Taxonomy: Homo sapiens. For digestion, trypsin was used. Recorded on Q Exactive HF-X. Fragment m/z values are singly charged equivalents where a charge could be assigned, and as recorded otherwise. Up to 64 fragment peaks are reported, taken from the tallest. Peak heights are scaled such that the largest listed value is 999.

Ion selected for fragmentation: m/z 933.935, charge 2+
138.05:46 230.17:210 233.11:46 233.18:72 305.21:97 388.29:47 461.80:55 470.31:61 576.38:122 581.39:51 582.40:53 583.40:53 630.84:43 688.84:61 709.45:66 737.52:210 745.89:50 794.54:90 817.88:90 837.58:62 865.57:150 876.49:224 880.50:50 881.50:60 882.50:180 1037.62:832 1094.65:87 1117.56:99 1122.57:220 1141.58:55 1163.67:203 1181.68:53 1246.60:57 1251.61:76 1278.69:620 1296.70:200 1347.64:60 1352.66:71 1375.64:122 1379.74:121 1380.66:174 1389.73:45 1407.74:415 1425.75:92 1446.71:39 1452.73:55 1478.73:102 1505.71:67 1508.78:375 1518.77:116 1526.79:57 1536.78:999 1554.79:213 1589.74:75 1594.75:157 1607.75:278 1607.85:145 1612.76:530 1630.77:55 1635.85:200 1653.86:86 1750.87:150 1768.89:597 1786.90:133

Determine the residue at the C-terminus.
Aspartate (D)

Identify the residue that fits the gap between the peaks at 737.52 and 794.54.
Difference 57.02, in line with glycine (G) (residue mass 57.02).

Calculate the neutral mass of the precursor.
That works out to 1865.855 Da: (m/z − 1.00728) × 2.

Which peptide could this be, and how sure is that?
(tmtpro)-K(tmtpro)GAGDGS(ph)DEEVD - high

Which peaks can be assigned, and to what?
233.11 y2; 305.21 whole tag; 688.84 b8²⁺; 737.52 b1; 794.54 b2; 817.88 b10²⁺; 837.58 a3; 865.57 b3; 1037.62 b5; 1094.65 b6; 1163.67 b7-H3PO4; 1278.69 b8-H3PO4; 1407.74 b9-H3PO4; 1505.71 b9; 1536.78 b10-H3PO4; 1635.85 b11-H3PO4

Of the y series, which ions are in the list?
y2.

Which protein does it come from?
Myosin-9 (MYH9, P35579), residues 1937 to 1948.